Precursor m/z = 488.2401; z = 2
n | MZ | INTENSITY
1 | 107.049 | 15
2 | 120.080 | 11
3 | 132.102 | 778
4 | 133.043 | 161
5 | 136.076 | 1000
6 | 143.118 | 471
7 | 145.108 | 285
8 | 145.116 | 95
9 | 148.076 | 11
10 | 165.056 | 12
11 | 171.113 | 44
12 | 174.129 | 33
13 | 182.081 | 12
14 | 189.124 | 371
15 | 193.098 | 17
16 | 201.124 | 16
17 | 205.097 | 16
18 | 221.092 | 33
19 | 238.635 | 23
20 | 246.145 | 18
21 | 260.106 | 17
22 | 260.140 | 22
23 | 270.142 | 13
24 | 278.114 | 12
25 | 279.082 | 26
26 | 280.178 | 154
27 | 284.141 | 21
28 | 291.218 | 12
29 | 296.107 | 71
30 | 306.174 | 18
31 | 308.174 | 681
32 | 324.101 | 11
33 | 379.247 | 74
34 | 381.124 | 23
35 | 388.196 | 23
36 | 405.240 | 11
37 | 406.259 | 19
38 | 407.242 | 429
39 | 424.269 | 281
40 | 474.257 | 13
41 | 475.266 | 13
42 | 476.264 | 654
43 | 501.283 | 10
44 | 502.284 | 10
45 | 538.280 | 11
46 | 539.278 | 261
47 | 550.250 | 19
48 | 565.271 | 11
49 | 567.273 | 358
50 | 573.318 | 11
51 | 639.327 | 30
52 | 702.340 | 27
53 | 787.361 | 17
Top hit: (+144.10)-YVC(+57.02)YGGL
Confidence in the match: very high
Molecular formula: C42[13C]3H66N9[15N]O12S
Monoisotopic mass: 974.4653 Da
Precursor error: +0.3 ppm
Share of listed intensity explained: 67%
Bonds covered: 6 of 6
Measured neutral mass: 974.466 Da
Order taken from the database: none
Ion assignments:
m/z 132.102: y1
m/z 133.043: C(cam) immonium
m/z 136.076: Y immonium
m/z 171.113: y2-H2O
m/z 189.124: y2
m/z 193.098: YG-CO internal
m/z 221.092: YG internal
m/z 246.145: y3
m/z 260.106: VC(+57.02) internal
m/z 278.114: YGG internal
m/z 280.178: a1
m/z 296.107: C(+57.02)Y-CO internal
m/z 308.174: b1
m/z 324.101: C(+57.02)Y internal
m/z 379.247: a2
m/z 381.124: C(+57.02)YG internal
m/z 407.242: b2
m/z 539.278: a3
m/z 567.273: b3
m/z 787.361: b5

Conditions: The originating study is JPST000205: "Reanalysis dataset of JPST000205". The sample analysed here came from Homo sapiens. iTRAQ 4-plex labelled peptides from HCT116 clones, SCX fractionation, reversed-phase LC-MS/MS on LTQ Orbitrap Velos with HCD (and CID) fragmentation. The sample: strain: HCT116; material: cells; health: colorectal cancer; itraq mix: metastatic clone (116, 117) vs non-metastatic parent clone (114, 115). The enzyme used for digestion was trypsin. Data acquired on LTQ Orbitrap Velos.